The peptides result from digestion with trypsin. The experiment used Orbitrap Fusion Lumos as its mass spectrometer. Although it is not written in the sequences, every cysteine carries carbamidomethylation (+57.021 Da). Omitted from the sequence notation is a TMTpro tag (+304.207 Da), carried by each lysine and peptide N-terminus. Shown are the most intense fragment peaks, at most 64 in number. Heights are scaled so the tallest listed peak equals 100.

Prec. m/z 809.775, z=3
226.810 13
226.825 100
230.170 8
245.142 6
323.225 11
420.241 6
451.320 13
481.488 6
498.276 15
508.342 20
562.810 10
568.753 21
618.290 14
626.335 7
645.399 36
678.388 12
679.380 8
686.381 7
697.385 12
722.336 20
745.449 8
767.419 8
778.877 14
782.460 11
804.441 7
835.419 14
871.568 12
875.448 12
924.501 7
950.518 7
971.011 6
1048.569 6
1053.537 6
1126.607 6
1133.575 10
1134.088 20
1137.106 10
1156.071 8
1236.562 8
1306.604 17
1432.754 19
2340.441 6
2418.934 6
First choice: HCEFEEVAHLLIHGK (confidence 99%)
Modifications: only the fixed ones
Elemental formula: C97[13C]14H173N25[15N]4O29S
Intensity explained: 32%
Bond coverage: 9 of 14
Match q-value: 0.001
Neutral mass: 2426.303 Da
Peaks accounted for: 645.399 (y3), 568.753 (b6 2+), 508.342 (y2), 722.336 (b9 2+), 1306.604 (b8), 618.290 (b7 2+), 778.877 (b10 2+), 835.419 (b11 2+), 451.320 (y1), 871.568 (y5)